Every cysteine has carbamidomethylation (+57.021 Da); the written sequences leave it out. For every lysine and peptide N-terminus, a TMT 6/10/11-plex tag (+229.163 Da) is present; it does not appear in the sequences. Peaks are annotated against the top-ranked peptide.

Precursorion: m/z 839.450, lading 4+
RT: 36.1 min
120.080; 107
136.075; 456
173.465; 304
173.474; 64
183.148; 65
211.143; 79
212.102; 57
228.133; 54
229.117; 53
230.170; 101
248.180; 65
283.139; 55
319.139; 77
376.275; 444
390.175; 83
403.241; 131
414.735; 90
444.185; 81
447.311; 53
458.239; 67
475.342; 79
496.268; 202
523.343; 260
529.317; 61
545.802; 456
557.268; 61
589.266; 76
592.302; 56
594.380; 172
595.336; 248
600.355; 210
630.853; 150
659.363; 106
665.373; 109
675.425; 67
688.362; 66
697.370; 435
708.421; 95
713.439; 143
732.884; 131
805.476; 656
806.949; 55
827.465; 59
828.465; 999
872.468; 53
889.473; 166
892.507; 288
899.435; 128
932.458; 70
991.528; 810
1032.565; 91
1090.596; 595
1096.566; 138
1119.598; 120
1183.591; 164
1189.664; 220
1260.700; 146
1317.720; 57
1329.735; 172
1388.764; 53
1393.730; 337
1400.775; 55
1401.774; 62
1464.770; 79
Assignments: 376.275 -> y1 +K, 523.343 -> y2 +F, 594.380 -> y3 +A, 708.421 -> y4 +N, 805.476 -> y5 +P, 403.241 -> y5^2+, 892.507 -> y6 +S, 1096.566 -> y8 +GM(+15.99), 1183.591 -> y9 +S, 592.302 -> y9^2+, 1393.730 -> y11 +PL, 697.370 -> y11^2+, 1464.770 -> y12 +A, 732.884 -> y12^2+, 529.317 -> b3 +ELG, 600.355 -> b4 +A, 713.439 -> b5 +I, 828.465 -> b6 +D, 991.528 -> b7 +Y, 1090.596 -> b8 +V, 1189.664 -> b9 +V, 1260.700 -> b10 +A, 1317.720 -> b11 +G, 1388.764 -> b12 +A, 1032.565 -> y8-CH4SO, 1119.598 -> y9-CH4SO, 1329.735 -> y11-CH4SO, 665.373 -> y11-CH4SO^2+, 688.362 -> y11-H2O^2+, 1400.775 -> y12-CH4SO, 183.148 -> internal-PL-CO, 211.143 -> internal-PL, 212.102 -> internal-PN, 228.133 -> internal-VAG, 229.117 -> internal-ID, 283.139 -> internal-PNA, 319.139 -> internal-GNF, 390.175 -> internal-AGNF, 589.266 -> internal-PLSGM(+15.99)S, 120.080 -> imm F, 136.075 -> imm Y, 230.170 -> intact tag, 1401.774 -> y12-CH4SO isotope
Sequence: ELGAIDYVVAGAAGNFIAPLSGM(+15.99)SPNAFK (prob. 0.99)
Modified residues: oxidation on M23 | Monoisotopic mass: 3353.7735 Da | Explained intensity: 77% | Backbone bonds with an ion: 20 of 28 | Order not shown by the fragments: E1-G3, A13-I17, P19-L20, G22-M23

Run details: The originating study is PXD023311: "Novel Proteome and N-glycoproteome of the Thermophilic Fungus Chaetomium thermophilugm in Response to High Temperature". The sample was obtained from Thermochaetoides thermophila. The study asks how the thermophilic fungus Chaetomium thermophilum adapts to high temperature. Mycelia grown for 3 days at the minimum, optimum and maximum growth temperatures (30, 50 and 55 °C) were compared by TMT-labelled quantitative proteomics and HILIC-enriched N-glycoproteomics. The peptides come from proteins digested with trypsin. Instrument and fragmentation method: Q Exactive Plus, HCD.